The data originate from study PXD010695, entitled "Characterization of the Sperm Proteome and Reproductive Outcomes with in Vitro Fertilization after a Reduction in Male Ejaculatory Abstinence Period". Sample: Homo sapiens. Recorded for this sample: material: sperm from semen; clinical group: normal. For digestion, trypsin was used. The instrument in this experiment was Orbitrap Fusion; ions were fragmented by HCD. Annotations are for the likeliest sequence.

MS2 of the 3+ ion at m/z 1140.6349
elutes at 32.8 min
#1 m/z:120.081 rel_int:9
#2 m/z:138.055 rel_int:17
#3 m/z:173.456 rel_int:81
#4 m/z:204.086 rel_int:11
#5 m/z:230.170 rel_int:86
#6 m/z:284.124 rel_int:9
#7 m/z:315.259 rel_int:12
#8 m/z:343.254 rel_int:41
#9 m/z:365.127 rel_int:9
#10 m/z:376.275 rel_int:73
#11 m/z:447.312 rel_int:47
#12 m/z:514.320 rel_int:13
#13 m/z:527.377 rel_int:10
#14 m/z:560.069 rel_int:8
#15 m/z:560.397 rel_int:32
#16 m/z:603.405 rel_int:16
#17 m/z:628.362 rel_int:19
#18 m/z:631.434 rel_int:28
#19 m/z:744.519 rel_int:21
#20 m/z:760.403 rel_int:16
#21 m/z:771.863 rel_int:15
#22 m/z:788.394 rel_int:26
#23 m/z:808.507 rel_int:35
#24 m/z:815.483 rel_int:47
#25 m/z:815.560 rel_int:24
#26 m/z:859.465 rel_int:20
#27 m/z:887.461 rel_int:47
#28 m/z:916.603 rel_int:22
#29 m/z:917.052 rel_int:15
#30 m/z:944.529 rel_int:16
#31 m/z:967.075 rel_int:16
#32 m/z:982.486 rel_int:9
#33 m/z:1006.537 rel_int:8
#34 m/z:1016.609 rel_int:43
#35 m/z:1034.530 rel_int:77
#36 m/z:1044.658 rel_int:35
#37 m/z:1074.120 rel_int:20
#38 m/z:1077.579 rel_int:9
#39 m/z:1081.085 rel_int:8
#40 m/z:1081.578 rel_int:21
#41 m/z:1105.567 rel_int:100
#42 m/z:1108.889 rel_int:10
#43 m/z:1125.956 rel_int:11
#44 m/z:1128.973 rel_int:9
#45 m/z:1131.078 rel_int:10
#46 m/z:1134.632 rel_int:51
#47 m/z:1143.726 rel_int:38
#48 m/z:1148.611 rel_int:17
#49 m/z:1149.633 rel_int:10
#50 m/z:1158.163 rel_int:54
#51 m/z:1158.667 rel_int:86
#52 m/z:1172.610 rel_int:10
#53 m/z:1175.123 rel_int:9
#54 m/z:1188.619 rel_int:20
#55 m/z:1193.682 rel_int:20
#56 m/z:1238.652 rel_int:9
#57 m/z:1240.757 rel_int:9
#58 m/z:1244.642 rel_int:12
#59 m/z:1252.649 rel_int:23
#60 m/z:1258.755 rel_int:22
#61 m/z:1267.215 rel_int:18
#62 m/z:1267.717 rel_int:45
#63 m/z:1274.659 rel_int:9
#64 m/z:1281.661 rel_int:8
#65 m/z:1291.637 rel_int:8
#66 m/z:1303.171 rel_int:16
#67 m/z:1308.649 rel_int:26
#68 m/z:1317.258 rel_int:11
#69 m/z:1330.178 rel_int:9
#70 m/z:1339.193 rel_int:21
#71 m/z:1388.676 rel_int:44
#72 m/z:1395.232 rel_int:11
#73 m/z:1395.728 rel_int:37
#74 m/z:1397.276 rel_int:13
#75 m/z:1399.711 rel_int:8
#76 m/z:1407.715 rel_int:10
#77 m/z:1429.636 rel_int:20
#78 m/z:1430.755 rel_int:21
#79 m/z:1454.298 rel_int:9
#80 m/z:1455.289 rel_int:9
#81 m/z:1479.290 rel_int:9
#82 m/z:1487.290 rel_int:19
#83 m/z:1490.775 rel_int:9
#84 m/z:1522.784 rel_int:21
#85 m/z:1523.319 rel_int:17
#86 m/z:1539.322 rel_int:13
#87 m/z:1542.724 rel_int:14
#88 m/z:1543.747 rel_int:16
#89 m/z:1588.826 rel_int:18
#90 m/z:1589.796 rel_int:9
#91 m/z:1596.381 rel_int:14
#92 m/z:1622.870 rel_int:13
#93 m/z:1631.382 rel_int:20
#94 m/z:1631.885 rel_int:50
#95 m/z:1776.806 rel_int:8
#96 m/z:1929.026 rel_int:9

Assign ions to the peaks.
- y1, 376.275
- y2, 447.312
- y3, 560.397
- y4, 631.434
- y5, 744.519
- y6, 815.560
- y7, 916.603
- y8, 1044.658
- y9, 1143.726
- y10, 1258.755
- y11^2+, 808.507
- y14^2+, 967.075
- y15^2+, 1016.609
- y16^2+, 1074.120
- y18^2+, 1158.163
- y19^2+, 1193.682
- y20^2+, 1267.215
- y25^2+, 1539.322
- b1, 343.254
- b3, 514.320
- b4, 628.362
- b5, 788.394
- b6, 887.461
- b7, 1034.530
- b8, 1105.567
- b11, 1388.676
- b16^2+, 1081.578
- b18^2+, 1188.619
- b19^2+, 1252.649
- b20^2+, 1303.171
- b22^2+, 1395.232
- b23^2+, 1430.755
- b24^2+, 1487.290
- y10-H2O, 1240.757
- b21-NH3^2+, 1330.178
- a1, 315.259
- a5, 760.403
- a6, 859.465
- a7, 1006.537
- a8, 1077.579
- p-H2O^3+, 1134.632
- internal PAD, 284.124
- immonium F, 120.081
- tag ion, 230.170
- y18^2+ 13C, 1158.667
- y20^2+ 13C, 1267.717

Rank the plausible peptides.
(tmt)-LGNNC(cam)VFAPADVTSEK(tmt)DVQTALALAK(tmt) 99%

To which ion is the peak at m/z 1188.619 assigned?
The ion at m/z 1188.619 is b18^2+, corresponding to the first 18 residues (LGNNCVFAPADVTSEKDV), charge 2+.

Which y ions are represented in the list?
y1, y2, y3, y4, y5, y6, y7, y8, y9, y10, y11, y14, y15, y16, y18, y19, y20 and y25.

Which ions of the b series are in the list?
b1, b3, b4, b5, b6, b7, b8, b11, b16, b18, b19, b20, b22, b23 and b24.